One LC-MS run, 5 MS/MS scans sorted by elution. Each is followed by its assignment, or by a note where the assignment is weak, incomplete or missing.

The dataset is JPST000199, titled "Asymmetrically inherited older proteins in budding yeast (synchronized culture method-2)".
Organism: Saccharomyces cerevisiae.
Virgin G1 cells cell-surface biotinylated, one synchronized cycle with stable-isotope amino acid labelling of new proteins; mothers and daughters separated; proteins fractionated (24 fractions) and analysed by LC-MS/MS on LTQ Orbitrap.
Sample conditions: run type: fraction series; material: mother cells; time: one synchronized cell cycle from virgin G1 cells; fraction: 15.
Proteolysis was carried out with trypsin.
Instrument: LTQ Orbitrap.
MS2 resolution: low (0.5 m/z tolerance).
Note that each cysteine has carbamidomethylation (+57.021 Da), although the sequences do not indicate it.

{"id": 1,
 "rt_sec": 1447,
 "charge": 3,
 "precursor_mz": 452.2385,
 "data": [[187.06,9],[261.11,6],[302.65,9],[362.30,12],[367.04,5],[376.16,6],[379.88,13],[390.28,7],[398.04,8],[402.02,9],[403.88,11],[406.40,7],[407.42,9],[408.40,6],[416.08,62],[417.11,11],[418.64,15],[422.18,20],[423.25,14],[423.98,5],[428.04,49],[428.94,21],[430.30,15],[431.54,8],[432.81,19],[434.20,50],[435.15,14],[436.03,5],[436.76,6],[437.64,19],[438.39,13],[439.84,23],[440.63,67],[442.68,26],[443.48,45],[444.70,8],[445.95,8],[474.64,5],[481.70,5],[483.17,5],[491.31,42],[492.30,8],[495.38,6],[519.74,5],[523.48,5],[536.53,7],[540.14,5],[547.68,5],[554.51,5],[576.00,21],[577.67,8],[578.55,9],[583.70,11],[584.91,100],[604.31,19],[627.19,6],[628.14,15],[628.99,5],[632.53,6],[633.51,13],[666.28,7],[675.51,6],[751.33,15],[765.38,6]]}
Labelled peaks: 261.11 y2, 390.28 y3, 491.31 y4, 604.31 y5, 302.65 y5++, 675.51 y6, 536.53 y10++, 584.91 y11++, 187.06 b2, 751.33 b8, 376.16 b8++
Candidate sequences:
* VSPHASTAITENK 99%
Modified residues: none
Precursor neutral mass: 1353.694 Da

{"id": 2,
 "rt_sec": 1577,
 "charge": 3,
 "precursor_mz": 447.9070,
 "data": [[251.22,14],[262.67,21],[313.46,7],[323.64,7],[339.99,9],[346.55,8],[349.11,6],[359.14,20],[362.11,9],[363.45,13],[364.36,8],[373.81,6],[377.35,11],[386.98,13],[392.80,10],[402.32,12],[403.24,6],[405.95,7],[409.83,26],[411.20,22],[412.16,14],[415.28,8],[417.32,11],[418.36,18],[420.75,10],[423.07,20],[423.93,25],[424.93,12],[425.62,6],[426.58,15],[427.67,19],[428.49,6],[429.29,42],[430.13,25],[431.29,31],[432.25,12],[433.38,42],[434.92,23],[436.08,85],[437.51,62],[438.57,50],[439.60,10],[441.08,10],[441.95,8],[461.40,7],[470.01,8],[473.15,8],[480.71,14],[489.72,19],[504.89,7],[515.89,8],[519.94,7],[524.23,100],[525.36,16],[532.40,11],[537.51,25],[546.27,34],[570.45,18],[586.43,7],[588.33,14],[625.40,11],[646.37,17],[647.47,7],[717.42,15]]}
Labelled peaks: 524.23 y4, 625.40 y5, 405.95 y7++, 489.72 y9++, 546.27 y10++, 251.22 b2, 461.40 b4, 532.40 b5, 646.37 b6, 323.64 b6++, 717.42 b7, 409.83 b8++, 525.36 y4 M+1, 647.47 b6 M+1
Candidate sequences:
* HLLPANATPHDR 99%
Modified residues: none
Precursor neutral mass: 1340.699 Da

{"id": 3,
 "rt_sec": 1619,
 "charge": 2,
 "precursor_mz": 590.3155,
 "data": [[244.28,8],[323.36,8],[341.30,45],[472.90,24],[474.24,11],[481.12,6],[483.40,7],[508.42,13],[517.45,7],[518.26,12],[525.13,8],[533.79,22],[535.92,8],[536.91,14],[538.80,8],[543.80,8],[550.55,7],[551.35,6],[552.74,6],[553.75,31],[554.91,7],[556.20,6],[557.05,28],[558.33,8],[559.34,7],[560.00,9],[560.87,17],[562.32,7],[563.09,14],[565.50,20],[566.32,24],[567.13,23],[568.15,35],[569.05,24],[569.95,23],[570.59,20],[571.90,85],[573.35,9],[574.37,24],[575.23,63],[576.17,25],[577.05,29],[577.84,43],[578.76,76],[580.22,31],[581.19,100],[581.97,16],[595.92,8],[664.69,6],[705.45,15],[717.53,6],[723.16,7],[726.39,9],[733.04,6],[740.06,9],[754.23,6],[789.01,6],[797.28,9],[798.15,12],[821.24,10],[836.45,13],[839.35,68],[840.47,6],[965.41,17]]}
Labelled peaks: 244.28 y2, 341.30 y3, 568.15 y5, 705.45 y6, 836.45 y7, 965.41 y8, 483.40 y8++, 533.79 y9++, 726.39 b6, 839.35 b7, 821.24 b7-H2O, 581.19 precursor-H2O++, 840.47 b7 M+1
Candidate sequences:
* ITEMHNIPPK 99%
Modified residues: none
Precursor neutral mass: 1178.616 Da

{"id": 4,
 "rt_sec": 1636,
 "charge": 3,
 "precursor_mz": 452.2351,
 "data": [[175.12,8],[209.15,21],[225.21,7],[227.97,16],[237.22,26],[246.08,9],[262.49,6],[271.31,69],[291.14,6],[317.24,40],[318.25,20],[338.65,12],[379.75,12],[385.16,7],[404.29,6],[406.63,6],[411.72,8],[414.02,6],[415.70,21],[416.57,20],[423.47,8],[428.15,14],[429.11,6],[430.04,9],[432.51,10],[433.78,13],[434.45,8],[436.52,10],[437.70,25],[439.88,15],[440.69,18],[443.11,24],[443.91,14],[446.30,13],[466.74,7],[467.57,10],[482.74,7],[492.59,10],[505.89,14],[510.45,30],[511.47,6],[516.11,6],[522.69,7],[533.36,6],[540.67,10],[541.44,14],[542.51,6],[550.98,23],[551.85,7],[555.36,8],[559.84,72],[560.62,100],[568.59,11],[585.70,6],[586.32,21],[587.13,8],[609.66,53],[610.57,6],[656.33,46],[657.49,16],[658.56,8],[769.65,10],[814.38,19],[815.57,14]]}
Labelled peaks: 175.12 y1, 246.08 y2, 317.24 y3, 541.44 y5, 271.31 y5++, 656.33 y6, 385.16 y7++, 466.74 y8++, 510.45 y9++, 559.84 y10++, 609.66 y11++, 237.22 b2, 586.32 b5, 814.38 b7, 555.36 b10++, 209.15 a2, 446.30 precursor-H2O+++, 542.51 y5 M+1, 587.13 b5 M+1, 657.49 y6 M+1
Candidate sequences:
* HVVSYIDSHAAR 99%
Modified residues: none
Precursor neutral mass: 1353.683 Da

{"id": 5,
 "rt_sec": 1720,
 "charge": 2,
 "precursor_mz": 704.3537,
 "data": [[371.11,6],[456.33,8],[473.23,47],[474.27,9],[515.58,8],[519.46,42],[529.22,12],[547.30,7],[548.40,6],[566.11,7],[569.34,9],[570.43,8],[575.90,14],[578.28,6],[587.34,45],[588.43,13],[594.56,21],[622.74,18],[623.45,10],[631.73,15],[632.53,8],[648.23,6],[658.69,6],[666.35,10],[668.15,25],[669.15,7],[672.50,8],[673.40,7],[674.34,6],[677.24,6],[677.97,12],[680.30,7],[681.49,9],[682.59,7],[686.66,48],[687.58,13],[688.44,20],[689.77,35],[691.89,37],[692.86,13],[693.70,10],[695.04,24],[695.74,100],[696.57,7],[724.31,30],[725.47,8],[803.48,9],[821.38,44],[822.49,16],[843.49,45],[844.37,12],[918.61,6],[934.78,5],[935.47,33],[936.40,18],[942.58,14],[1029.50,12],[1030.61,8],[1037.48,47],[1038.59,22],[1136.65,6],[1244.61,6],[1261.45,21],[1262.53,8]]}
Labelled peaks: 1037.48 y9, 519.46 y9++, 575.90 y10++, 371.11 b4, 1136.65 b11, 695.74 precursor-H2O++, 1038.59 y9 M+1
Candidate sequences:
* SGIIPSDNQSHPR 60%
* something else 40%
Precursor neutral mass: 1406.693 Da